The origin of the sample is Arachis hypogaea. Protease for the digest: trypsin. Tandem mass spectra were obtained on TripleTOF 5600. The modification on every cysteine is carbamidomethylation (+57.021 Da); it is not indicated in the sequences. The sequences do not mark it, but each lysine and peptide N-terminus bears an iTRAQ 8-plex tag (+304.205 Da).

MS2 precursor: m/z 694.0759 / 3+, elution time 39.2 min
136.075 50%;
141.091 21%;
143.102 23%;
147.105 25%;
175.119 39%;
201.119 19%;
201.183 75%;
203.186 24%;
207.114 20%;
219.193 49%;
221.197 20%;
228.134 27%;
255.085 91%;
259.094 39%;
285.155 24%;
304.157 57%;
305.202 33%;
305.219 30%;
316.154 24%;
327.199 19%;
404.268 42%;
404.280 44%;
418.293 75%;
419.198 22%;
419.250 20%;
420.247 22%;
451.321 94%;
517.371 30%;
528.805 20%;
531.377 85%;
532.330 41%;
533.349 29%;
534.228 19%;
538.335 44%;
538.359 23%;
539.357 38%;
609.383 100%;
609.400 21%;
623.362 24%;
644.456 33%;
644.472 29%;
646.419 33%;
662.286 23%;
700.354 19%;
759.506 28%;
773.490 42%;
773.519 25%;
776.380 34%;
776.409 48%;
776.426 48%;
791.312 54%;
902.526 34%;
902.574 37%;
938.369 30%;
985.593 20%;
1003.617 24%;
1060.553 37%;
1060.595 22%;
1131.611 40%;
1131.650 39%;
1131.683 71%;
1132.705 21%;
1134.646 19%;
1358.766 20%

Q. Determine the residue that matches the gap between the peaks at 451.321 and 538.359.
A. The two peaks differ by 87.038; this matches serine (S), residue mass 87.032.

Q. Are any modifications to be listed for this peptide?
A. Negative.

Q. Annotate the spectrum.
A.
| m/z | ion |
|---|---|
| 451.321 | y1 +K |
| 538.359 | y2 +S |
| 609.383 | y3 +A |
| 305.202 | y3++ |
| 418.293 | b1 +L |
| 531.377 | b2 +L |
| 644.472 | b3 +L |
| 773.519 | b4 +E |
| 1003.617 | b6 +ET |
| 1131.650 | b8 +AG |
| 1358.766 | b10 +LN |
| 985.593 | b6-H2O |
| 285.155 | int(GLN) |

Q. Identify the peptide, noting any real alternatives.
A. LLLEETAGLNIASK
Posterior probability: 99%
Other possibilities: none in contention